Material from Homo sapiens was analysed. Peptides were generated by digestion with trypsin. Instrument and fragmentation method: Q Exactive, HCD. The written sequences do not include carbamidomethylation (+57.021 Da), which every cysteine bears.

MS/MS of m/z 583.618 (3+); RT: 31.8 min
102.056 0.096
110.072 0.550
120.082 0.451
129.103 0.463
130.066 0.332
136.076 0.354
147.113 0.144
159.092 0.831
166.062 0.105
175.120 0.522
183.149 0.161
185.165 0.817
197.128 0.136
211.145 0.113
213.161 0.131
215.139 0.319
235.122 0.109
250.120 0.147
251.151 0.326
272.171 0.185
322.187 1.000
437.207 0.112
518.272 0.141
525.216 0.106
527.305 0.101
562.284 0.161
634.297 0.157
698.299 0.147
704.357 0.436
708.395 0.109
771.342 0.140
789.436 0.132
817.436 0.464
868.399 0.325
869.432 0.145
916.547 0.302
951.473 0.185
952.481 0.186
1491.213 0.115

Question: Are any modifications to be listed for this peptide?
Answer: Yes, it bears oxidation on M10.

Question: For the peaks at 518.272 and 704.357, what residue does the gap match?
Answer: Between the peaks lies a gap of 186.085, matching tryptophan (W), for which the residue mass is 186.079.

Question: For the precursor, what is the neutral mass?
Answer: Take the m/z, subtract 1.00728, multiply what remains by 3, and you get 1747.832 Da.

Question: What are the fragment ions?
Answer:
- 175.120: y1 +R
- 322.187: y2 +F
- 437.207: y3 +D
- 698.299: y5 +NM[Oxidation]
- 518.272: b4
- 704.357: b5 +W
- 817.436: b6 +L
- 634.297: y5-CH4SO
- 789.436: a6
- 562.284: parent-CH4SO 3+
- 183.149: int LP-CO
- 211.145: int LP
- 110.072: immonium H
- 120.082: immonium F
- 159.092: immonium W

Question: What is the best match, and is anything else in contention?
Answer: DRVFWLPHNM[Oxidation]DFR (99%)

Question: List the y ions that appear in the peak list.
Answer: y1, y2, y3 and y5.

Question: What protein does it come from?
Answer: DNA-directed RNA polymerase, mitochondrial (POLRMT, O00411), residues 791 to 803.